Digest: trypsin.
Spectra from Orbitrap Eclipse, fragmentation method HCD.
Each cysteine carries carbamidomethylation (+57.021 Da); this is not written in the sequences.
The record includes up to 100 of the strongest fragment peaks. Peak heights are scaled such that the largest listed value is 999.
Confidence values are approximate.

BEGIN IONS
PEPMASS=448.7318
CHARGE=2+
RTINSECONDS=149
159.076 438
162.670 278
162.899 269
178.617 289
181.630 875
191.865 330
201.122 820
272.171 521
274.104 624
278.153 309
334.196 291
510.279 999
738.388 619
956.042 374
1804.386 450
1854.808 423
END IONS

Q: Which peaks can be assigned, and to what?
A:
  272.171 y2 +PR
  510.279 y4 +TH
  738.388 y6 +DI
  159.076 b2 +SA
  274.104 b3 +D

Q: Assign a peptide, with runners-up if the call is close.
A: SADITHPR, near certain, 98%

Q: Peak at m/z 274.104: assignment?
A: m/z 274.104 represents b3, namely the first 3 residues (SAD), charge 1+.

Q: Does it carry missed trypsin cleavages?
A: No missed sites.

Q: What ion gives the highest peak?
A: m/z 510.279 represents y4, namely the last 4 residues (THPR), charge 1+.